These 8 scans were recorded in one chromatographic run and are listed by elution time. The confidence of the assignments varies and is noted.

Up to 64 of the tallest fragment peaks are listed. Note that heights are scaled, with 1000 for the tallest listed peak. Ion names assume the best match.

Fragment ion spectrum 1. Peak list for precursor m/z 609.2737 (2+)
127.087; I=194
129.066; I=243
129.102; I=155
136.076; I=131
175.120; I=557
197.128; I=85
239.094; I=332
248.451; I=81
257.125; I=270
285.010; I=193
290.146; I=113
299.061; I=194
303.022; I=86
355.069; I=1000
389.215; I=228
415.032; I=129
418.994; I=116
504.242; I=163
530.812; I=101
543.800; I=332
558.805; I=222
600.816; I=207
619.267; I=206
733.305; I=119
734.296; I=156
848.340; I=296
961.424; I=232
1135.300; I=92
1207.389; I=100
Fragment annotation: {"129.066": "b2", "175.120": "y1", "257.125": "b3", "290.146": "y2", "389.215": "y3", "504.242": "y4", "619.267": "y5", "734.296": "y6", "848.340": "y7", "961.424": "y8"}
Possible peptides:
* AGQLNN(deam)DDVDR [80%]
* AGQLN(deam)NDDVDR [20%]
Too few site-determining ions to place the modification firmly.

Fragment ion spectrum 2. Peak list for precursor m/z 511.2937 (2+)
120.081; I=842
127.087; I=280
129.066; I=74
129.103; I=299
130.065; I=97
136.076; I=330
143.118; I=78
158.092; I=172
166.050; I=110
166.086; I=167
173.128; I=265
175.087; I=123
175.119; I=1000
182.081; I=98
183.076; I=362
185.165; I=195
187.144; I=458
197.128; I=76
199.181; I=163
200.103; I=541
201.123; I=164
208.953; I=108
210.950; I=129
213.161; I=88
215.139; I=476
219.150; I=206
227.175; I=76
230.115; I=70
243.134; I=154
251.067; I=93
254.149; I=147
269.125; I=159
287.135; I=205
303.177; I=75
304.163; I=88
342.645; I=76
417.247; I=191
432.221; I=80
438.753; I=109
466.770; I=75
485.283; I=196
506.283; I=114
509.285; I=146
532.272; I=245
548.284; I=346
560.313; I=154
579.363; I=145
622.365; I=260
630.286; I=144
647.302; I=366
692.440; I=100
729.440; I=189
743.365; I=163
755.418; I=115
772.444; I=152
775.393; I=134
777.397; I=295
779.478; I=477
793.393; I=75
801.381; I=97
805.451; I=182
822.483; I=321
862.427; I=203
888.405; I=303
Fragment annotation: {"136.076": "Y immonium", "158.092": "y1-NH3", "175.119": "y1", "183.076": "b2-NH3", "200.103": "b2", "269.125": "b3-H2O", "287.135": "b3", "303.177": "y4-NH3++", "466.770": "y7-H2O++", "509.285": "y3", "622.365": "y4", "805.451": "y6-NH3", "822.483": "y6"}
Possible peptides:
* AQSILYK(carb)R [90%]
Modified residues: carbamylation on K7
Formula: C45H76N14O13
Theoretical neutral mass: 1020.5716 Da
Intensity explained: 29%

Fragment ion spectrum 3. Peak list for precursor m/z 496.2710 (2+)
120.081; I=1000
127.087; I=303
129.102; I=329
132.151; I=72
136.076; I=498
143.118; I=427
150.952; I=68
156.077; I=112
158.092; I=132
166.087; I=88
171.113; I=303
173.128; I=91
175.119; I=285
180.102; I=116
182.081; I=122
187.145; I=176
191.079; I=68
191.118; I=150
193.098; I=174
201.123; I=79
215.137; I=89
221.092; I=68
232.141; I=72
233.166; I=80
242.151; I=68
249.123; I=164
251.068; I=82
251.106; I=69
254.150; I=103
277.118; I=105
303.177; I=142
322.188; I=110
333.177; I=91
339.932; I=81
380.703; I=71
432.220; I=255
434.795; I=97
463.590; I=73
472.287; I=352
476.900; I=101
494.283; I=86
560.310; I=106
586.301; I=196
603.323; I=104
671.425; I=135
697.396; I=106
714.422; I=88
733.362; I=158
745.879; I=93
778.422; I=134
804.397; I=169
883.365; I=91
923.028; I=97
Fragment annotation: none
Possible peptides: no reliable match

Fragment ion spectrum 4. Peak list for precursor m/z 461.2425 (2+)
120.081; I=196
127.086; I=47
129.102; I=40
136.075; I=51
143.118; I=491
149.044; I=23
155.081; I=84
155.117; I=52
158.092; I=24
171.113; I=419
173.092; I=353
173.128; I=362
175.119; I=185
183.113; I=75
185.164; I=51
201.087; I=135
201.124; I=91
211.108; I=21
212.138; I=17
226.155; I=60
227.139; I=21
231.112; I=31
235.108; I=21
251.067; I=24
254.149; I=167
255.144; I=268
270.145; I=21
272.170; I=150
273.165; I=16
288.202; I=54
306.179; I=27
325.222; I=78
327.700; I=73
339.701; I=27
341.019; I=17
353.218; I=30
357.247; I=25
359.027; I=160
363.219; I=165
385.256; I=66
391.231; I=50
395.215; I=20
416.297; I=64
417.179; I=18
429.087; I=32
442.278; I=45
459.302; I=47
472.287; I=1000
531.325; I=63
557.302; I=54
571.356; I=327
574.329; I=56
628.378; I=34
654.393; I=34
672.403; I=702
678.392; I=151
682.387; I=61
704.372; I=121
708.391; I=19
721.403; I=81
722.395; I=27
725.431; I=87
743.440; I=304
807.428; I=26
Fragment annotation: {"120.081": "F immonium", "158.092": "y1-NH3", "173.092": "a2", "175.119": "y1", "201.087": "b2", "288.202": "y2", "442.278": "y3-NH3", "459.302": "y3", "557.302": "y4-NH3", "574.329": "y4", "704.372": "y5-NH3", "721.403": "y5"}
Possible peptides:
* AEFDK(carb)LR [75%]

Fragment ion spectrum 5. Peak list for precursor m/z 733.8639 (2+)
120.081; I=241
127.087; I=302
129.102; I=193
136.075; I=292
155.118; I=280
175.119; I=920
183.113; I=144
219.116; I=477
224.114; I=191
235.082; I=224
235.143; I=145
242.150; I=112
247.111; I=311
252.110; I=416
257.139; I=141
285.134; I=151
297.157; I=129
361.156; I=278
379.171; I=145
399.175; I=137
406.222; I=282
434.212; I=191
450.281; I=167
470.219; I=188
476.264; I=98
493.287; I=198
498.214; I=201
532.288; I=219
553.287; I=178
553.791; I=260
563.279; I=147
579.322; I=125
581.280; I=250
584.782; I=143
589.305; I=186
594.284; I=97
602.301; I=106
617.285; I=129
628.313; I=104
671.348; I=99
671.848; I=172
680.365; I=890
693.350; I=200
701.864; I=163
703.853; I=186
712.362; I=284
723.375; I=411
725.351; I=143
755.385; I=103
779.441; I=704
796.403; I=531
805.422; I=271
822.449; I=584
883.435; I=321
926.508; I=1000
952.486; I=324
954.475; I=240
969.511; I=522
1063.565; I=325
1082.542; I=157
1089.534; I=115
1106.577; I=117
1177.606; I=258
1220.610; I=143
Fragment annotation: {"120.081": "F immonium", "175.119": "y1", "183.113": "b2-CH4SO", "219.116": "a2", "247.111": "b2", "297.157": "b3-CH4SO", "361.156": "b3", "399.175": "int NHF", "434.212": "b4-CH4SO", "470.219": "a4", "476.264": "y3-NH3", "493.287": "y3", "498.214": "b4", "553.791": "y8++", "581.280": "b5-CH4SO", "602.301": "y9-NH3++", "701.864": "prec-CH4SO++", "723.375": "y5", "725.351": "prec-NH3++", "805.422": "y6-NH3", "822.449": "y6", "952.486": "y7-NH3", "969.511": "y7", "1089.534": "y8-NH3", "1106.577": "y8", "1220.610": "y9"}
Possible peptides:
* M(ox)VNHFVTEFK(carb)R [85%]
Modified residues: oxidation on M1 and carbamylation on K10
Formula: C65H99N19O18S
Theoretical neutral mass: 1465.7136 Da
Intensity explained: 41%

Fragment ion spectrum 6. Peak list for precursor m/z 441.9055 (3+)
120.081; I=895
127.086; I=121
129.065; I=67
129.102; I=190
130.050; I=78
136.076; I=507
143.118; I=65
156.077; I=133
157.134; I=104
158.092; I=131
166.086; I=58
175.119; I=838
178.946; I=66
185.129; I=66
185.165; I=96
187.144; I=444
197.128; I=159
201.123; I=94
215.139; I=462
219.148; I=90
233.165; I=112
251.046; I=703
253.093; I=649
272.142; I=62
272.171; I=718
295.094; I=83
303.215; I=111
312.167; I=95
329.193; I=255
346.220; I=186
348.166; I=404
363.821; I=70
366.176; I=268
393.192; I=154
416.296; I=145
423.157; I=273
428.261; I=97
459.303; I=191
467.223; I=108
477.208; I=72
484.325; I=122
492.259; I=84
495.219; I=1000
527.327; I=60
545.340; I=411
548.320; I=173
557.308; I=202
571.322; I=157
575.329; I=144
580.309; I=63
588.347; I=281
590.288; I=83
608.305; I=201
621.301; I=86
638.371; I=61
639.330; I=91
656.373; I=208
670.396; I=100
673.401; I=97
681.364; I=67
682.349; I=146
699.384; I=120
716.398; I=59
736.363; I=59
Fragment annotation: {"158.092": "y1-NH3", "175.119": "y1", "253.093": "b2", "329.193": "y2-NH3", "346.220": "y2", "348.166": "b3-H2O", "366.176": "b3", "459.303": "y3", "467.223": "a4", "477.208": "b4-H2O", "495.219": "b4", "571.322": "y4-NH3", "580.309": "a5", "588.347": "y4", "590.288": "b5-H2O", "608.305": "b5", "699.384": "y5-NH3", "716.398": "y5", "736.363": "b6"}
Possible peptides:
* HDLELQEIK(carb)R [90%]
Modified residues: carbamylation on K9
Formula: C56H94N18O19
Theoretical neutral mass: 1322.6943 Da
Intensity explained: 38%

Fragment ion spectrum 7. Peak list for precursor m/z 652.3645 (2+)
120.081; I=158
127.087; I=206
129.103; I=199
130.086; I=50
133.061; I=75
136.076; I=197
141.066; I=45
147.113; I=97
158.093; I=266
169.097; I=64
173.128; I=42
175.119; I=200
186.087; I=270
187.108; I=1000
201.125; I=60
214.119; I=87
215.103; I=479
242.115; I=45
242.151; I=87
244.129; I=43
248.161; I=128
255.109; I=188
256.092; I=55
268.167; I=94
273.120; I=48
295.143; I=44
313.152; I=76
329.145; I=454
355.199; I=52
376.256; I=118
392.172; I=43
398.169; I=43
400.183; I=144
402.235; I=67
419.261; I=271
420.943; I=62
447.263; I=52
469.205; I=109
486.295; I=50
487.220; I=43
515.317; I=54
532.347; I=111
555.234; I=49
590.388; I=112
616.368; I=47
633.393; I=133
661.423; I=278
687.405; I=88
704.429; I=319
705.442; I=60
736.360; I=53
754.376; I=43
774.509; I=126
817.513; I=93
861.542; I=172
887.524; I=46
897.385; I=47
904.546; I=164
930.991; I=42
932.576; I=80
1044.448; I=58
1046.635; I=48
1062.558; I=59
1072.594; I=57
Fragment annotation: {"129.103": "y1-H2O", "130.086": "y1-NH3", "147.113": "y1", "158.093": "int NA-CO", "173.128": "int SI-CO", "186.087": "int NA", "187.108": "a2", "201.125": "int SI", "214.119": "int VN", "215.103": "b2", "248.161": "y2", "255.109": "int NAS-H2O", "273.120": "int NAS", "329.145": "b3", "400.183": "b4", "402.235": "y3-NH3", "419.261": "y3", "469.205": "b5-H2O", "487.220": "b5", "515.317": "y4-NH3", "532.347": "y4", "616.368": "y5-NH3", "633.393": "y5", "687.405": "y6-NH3", "704.429": "y6", "754.376": "b8-H2O", "817.513": "y7", "887.524": "y8-NH3", "904.546": "y8", "1072.594": "y10-NH3"}
Possible peptides:
* DVNASIATIK(carb)TK [90%]
Modified residues: carbamylation on K10
Formula: C55H98N16O20
Theoretical neutral mass: 1302.7143 Da
Intensity explained: 63%

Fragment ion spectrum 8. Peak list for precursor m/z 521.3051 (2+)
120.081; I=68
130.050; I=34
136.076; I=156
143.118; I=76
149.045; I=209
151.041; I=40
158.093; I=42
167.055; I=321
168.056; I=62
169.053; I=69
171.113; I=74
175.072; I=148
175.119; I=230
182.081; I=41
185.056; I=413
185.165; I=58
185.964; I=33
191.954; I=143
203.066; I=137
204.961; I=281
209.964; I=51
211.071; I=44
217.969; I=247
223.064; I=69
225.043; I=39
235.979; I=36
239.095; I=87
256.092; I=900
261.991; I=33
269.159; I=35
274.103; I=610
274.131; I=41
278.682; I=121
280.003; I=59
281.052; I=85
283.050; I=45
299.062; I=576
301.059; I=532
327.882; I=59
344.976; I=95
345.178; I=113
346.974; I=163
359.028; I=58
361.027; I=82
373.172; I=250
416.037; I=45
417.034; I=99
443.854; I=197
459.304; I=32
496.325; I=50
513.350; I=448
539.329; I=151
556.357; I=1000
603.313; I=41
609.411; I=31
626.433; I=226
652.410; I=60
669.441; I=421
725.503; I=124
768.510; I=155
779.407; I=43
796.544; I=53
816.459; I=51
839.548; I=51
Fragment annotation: {"143.118": "int AV-CO", "158.093": "y1-NH3", "171.113": "int AV", "175.072": "a2", "175.119": "y1", "185.056": "b2-H2O", "203.066": "b2", "256.092": "b3-H2O", "269.159": "int PK(carb)", "274.103": "b3", "278.682": "y4++", "345.178": "a4", "373.172": "b4", "459.304": "y3", "539.329": "y4-NH3", "556.357": "y4", "652.410": "y5-NH3", "669.441": "y5", "768.510": "y6", "839.548": "y7"}
Possible peptides:
* DSAVIPK(carb)IR [90%]
Modified residues: carbamylation on K7
Formula: C45H80N14O14
Theoretical neutral mass: 1040.5978 Da
Intensity explained: 49%

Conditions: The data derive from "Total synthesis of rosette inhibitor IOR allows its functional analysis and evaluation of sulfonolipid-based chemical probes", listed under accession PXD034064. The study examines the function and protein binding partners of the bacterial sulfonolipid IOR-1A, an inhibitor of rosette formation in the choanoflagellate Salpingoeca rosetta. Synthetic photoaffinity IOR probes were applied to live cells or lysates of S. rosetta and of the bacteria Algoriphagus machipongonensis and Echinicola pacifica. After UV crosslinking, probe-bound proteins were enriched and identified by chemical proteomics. Digestion of the proteins employed trypsin.